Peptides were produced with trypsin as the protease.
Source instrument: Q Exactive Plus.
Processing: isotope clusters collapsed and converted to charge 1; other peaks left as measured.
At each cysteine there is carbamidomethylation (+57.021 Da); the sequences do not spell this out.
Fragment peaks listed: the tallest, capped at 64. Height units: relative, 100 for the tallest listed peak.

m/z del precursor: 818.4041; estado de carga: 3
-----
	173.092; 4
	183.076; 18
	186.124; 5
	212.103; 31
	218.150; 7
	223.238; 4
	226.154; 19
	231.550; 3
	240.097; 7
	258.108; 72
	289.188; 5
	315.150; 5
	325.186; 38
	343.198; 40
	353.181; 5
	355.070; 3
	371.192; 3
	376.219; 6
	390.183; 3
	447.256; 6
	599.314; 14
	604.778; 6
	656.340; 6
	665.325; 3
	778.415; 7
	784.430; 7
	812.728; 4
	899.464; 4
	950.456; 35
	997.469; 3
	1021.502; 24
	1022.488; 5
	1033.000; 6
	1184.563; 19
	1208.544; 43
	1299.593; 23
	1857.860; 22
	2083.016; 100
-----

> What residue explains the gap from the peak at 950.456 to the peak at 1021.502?
Observed 71.046, residue mass 71.037, matched to alanine (A).

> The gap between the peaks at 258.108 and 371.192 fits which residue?
Delta = 113.084; match: leucine or isoleucine (L/I) (residue mass 113.084).

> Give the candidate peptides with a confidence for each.
  EAGIPKGSGTAGKDYAGDLSMASAAK	confident, 99%

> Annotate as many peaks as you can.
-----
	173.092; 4 a2+
	183.076; 18 b2-H2O+
	186.124; 5 int(KG)
	212.103; 31 ?
	218.150; 7 y2+
	223.238; 4 ?
	226.154; 19 int(PK)
	231.550; 3 ?
	240.097; 7 b3-H2O+
	258.108; 72 b3+
	289.188; 5 y3+
	315.150; 5 ?
	325.186; 38 ?
	343.198; 40 a4+
	353.181; 5 b4-H2O+
	355.070; 3 ?
	371.192; 3 b4+
	376.219; 6 y4+
	390.183; 3 ?
	447.256; 6 y5+
	599.314; 14 ?
	604.778; 6 ?
	656.340; 6 ?
	665.325; 3 y7+
	778.415; 7 y8+
	784.430; 7 ?
	812.728; 4 parent-NH3+++
	899.464; 4 ?
	950.456; 35 y10+
	997.469; 3 ?
	1021.502; 24 y11+
	1022.488; 5 ?
	1033.000; 6 y22-H2O++
	1184.563; 19 y12+
	1208.544; 43 ?
	1299.593; 23 y13+
	1857.860; 22 y20+
	2083.016; 100 y22+
-----